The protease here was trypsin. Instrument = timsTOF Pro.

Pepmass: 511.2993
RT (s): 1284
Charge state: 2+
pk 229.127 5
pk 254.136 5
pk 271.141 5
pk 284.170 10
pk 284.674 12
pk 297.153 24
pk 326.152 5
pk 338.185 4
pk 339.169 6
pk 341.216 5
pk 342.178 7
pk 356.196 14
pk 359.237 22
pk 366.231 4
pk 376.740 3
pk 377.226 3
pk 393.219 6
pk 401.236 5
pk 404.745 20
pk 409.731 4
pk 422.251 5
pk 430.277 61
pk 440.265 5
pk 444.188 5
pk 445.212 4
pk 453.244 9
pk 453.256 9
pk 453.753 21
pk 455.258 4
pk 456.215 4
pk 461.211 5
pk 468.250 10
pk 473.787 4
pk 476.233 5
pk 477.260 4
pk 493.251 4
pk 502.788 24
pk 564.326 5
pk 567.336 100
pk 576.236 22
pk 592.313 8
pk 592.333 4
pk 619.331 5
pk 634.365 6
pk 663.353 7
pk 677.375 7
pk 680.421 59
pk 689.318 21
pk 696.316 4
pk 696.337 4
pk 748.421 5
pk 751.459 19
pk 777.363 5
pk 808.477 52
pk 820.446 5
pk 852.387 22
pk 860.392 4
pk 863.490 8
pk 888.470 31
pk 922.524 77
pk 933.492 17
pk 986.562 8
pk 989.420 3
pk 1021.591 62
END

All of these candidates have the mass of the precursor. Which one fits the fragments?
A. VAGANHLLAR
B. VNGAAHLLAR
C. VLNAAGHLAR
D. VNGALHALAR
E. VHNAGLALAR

Option D, VNGALHALAR. b and y ions with a match: 3 for A, 9 for B, 3 for C, 14 for D and 5 for E.

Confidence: 99%
Fragment ions: 229.127 [y_2-NH3], 271.141 [b_3], 284.170 [y_5 2+], 342.178 [b_4], 356.196 [int(NGAL)], 359.237 [y_3], 404.745 [y_8 2+], 430.277 [y_4], 453.256 [y_9-NH3 2+], 455.258 [b_5], 502.788 [precursor-NH3 2+], 564.326 [a_6], 567.336 [y_5], 592.313 [b_6], 663.353 [b_7], 680.421 [y_6], 751.459 [y_7], 808.477 [y_8], 922.524 [y_9], 1021.591 [precursor]